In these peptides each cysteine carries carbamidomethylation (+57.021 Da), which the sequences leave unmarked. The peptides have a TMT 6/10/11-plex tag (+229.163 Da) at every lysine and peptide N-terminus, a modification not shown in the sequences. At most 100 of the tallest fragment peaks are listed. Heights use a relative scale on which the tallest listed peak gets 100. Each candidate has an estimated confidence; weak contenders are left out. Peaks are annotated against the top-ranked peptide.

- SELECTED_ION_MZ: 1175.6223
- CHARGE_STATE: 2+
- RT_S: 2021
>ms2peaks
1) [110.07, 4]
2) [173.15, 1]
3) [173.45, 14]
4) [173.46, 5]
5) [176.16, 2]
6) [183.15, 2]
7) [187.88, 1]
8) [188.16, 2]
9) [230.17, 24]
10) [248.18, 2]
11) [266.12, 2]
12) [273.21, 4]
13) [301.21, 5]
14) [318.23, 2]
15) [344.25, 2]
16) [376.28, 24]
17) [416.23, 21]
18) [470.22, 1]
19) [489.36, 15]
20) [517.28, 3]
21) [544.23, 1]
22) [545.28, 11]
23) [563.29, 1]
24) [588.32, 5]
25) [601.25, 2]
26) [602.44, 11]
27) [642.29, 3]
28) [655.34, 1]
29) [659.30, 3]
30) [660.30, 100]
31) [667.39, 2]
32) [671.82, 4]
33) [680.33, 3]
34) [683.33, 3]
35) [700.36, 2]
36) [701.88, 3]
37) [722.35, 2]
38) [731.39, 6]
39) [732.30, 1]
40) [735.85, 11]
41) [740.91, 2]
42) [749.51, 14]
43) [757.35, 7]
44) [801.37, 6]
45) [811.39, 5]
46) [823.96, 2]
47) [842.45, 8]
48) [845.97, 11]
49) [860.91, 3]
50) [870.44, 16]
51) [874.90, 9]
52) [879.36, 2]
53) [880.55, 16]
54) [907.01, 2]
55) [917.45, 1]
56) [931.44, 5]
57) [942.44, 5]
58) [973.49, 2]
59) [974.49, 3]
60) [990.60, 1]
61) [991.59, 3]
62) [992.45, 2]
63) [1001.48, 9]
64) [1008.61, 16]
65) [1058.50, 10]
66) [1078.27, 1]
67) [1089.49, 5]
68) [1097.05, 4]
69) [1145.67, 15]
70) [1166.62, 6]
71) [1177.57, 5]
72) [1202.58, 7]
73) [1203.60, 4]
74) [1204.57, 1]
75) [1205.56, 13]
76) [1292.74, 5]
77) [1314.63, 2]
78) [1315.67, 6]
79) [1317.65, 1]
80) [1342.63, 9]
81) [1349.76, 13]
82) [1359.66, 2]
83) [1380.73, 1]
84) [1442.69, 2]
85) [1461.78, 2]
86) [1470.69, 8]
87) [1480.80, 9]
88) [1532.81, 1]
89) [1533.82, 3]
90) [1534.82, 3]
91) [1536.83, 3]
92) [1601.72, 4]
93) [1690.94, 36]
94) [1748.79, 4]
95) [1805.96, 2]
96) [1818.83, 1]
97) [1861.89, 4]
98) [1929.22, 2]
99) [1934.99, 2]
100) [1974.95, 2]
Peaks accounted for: 110.07 (Imm-H), 230.17 (whole tag), 266.12 (HQ internal), 273.21 (a1), 301.21 (b1), 376.28 (y1), 416.23 (b2), 470.22 (GFHQ internal), 489.36 (y2), 517.28 (a3), 544.23 (FHQM internal), 545.28 (b3), 602.44 (y3), 642.29 (b4-H2O), 660.30 (b4), 671.82 (b10²⁺), 683.33 (PIMGFH internal), 735.85 (b11²⁺), 740.91 (y10²⁺), 749.51 (y4), 757.35 (b5), 801.37 (b12²⁺), 842.45 (a6), 845.97 (y12²⁺), 870.44 (b6), 874.90 (b13²⁺), 880.55 (y5), 931.44 (b14²⁺), 973.49 (a7), 991.59 (y6-NH3), 1001.48 (b7), 1008.61 (y6), 1058.50 (b8), 1145.67 (y7), 1166.62 (p-H2O²⁺), 1177.57 (a9), 1205.56 (b9), 1292.74 (y8), 1314.63 (a10), 1342.63 (b10), 1349.76 (y9), 1442.69 (a11), 1470.69 (b11), 1480.80 (y10), 1601.72 (b12), 1690.94 (y12), 1748.79 (b13), 1805.96 (y13), 1861.89 (b14), 1934.99 (y14), 1974.95 (b15)
Rank 1: ADEDPIMGFHQMFLLK (very high)
PTMs: only the fixed ones; Formula: C102[13C]8H170N22[15N]2O28S2; Share of listed intensity explained: 79%; Bonds covered: 15 of 15; Source protein: Nuclear transport factor 2 (NUTF2, P61970); Location: 91-106; Protein's organism: Homo sapiens; Order not shown by the fragments: none

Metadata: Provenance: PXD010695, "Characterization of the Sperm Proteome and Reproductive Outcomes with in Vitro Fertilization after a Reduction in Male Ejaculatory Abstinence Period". The analysed material came from Homo sapiens. The sample: material: sperm from semen; clinical group: normal. Enzyme used for proteolysis: trypsin. Fragmentation was carried out by HCD, with Orbitrap Fusion as the instrument.